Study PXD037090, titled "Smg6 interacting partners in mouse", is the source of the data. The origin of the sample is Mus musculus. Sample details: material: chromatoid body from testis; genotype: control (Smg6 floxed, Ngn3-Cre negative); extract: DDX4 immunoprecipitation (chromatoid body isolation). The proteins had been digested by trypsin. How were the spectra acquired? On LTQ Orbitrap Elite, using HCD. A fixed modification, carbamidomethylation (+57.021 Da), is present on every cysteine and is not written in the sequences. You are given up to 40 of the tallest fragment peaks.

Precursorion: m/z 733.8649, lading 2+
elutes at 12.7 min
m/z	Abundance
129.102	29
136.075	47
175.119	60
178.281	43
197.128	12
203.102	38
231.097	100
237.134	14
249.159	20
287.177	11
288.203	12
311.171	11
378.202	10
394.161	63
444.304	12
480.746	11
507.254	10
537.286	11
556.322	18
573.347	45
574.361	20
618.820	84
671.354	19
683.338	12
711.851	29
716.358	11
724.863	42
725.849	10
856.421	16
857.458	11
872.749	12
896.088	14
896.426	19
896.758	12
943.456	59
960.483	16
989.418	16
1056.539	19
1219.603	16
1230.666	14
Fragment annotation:
175.12,y1
288.20,y2
444.30,y3
573.35,y4
960.48,y8
480.75,y8++
537.29,y9++
618.82,y10++
683.34,y11++
231.10,b2
394.16,b3
556.32,y4-NH3
856.42,y7-NH3
943.46,y8-NH3
1056.54,y9-NH3
1219.60,y10-NH3
203.10,a2
724.86,precursor-H2O++
136.08,imm. Y
Ranked matches:
1. TEYLSNADERLR (firm)
Modified residues: none
Matched intensity: 66%
Backbone bonds with an ion: 8 of 11
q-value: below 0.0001
Source protein: Cytoplasmic dynein 1 heavy chain 1 (Dync1h1, Q9JHU4)
Position in protein: 3548-3559
Species: Mus musculus
Measured neutral mass: 1465.715 Da
Residues whose order the peaks leave open: S5-D8